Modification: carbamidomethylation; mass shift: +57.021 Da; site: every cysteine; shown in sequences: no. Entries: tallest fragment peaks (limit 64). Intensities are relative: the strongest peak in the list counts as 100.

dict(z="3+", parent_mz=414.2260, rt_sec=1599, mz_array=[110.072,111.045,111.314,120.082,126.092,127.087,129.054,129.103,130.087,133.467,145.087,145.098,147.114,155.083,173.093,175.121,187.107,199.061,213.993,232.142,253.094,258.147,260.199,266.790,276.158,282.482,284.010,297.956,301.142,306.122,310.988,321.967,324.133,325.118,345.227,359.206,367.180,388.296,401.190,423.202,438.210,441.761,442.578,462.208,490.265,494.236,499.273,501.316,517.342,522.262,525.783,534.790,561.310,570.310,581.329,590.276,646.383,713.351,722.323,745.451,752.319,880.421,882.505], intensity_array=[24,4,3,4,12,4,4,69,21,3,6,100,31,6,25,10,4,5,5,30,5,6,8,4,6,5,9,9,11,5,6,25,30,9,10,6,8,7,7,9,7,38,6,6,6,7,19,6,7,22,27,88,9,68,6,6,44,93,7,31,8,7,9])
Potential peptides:
#1 TAADHVEEKLK (near certain)
Modified residues: none; Elemental formula: C53H89N15O19; Monoisotopic mass: 1239.6459 Da; Precursor neutral mass: 1239.656 Da
Fragment ions:
- immonium H, 110.072
- y1-18, 129.103
- y1-17, 130.087
- a2, 145.098
- y1, 147.114
- b2-18, 155.083
- b2, 173.093
- int(DH), 253.094
- int(EK), 258.147
- y2, 260.199
- int(ADH), 324.133
- y3, 388.296
- int(ADHV), 423.202
- y7^2+, 441.761
- y8-18^2+, 490.265
- y8^2+, 499.273
- y4, 517.342
- y9-18^2+, 525.783
- y9^2+, 534.790
- y10-18^2+, 561.310
- y10^2+, 570.310
- y5, 646.383
- y6, 745.451
- y7, 882.505

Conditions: Sample from Homo sapiens. The peptides come from proteins digested with trypsin. The method of fragmentation was HCD.